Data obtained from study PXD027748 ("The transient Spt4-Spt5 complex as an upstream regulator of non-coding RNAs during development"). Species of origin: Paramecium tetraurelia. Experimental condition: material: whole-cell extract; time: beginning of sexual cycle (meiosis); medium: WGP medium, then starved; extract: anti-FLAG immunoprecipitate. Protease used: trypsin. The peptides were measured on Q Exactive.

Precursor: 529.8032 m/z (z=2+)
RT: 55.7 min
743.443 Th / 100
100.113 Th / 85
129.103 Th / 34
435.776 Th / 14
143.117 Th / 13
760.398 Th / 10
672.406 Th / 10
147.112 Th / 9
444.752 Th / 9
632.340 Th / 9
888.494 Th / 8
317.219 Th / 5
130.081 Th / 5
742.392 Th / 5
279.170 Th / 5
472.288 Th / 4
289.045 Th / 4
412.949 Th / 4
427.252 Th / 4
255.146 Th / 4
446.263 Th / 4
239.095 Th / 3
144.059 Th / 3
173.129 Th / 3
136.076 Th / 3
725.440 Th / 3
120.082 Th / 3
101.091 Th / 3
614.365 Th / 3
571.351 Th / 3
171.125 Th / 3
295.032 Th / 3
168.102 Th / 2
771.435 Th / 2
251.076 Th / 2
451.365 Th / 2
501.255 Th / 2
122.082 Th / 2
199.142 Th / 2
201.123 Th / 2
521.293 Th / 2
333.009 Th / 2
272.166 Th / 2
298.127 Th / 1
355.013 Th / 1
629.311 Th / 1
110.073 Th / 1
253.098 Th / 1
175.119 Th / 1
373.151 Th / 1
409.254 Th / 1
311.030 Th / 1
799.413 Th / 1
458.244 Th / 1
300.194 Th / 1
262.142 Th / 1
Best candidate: GLKQWEGIK
Certainty: 0.99
Modifications: none | Precursor mass error: -0.2 ppm | Explained intensity: 27% | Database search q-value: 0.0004 | Protein: Adenosylhomocysteinase (GSPATT00004317001, A0BCF6) | Protein positions: 352-360
Fragment assignments: 129.10 y1-H2O; 143.12 a2; 147.11 y1; 300.19 y3-NH3; 317.22 y3; 409.25 b4-H2O; 444.75 y7++; 446.26 y4; 521.29 precursor-NH3++; 632.34 y5; 742.39 b6; 760.40 y6; 799.41 b7; 888.49 y7